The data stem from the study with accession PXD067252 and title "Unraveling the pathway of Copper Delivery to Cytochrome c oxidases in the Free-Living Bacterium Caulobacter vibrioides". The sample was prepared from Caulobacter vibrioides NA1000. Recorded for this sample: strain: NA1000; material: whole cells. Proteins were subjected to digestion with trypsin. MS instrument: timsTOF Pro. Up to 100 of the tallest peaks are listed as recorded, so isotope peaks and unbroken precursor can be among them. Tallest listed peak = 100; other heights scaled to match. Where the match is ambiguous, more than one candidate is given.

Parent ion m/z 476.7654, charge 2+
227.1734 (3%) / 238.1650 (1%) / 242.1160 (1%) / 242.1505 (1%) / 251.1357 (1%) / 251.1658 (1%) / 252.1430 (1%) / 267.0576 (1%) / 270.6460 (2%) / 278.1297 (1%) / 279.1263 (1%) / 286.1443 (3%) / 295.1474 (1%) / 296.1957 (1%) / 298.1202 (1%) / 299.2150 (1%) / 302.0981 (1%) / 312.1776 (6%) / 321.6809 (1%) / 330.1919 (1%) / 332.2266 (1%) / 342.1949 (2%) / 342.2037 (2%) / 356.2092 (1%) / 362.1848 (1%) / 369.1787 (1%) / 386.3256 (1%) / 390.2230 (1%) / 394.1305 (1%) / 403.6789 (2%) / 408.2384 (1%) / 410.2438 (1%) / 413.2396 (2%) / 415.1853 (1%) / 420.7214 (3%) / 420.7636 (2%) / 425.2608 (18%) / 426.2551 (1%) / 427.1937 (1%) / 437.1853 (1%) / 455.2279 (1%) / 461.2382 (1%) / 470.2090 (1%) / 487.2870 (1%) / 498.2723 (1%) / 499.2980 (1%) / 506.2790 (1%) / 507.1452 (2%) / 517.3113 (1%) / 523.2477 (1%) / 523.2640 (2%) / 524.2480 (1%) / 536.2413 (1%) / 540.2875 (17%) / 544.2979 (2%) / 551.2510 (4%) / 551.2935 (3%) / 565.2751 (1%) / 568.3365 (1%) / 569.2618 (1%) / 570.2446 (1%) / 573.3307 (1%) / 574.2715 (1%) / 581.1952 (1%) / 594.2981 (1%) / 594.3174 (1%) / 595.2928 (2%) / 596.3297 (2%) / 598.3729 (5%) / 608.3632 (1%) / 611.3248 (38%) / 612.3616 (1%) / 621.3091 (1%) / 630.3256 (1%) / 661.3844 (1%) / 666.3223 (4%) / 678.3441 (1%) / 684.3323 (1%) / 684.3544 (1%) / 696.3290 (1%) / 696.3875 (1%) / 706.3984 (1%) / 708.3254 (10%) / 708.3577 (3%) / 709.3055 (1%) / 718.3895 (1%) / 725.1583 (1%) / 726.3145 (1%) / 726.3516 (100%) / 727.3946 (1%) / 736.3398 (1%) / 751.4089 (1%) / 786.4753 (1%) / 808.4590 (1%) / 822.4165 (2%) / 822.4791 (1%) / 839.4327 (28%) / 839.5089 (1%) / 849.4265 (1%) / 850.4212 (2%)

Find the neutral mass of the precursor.
951.516 Da, obtained as 2 × (m/z − 1.00728).

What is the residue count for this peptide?
Residue count: 8.

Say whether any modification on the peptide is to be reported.
The answer is no.

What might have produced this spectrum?
LLDADLHR (0.99)

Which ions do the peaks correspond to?
227.17: b2
270.65: y4++
295.15: y2-NH3
302.10: int DAD
312.18: y2
342.20: b3
408.24: y3-NH3
413.24: b4
425.26: y3
523.26: y4-NH3
540.29: y4
594.30: y5-NH3
611.32: y5
726.35: y6
822.42: y7-NH3
839.43: y7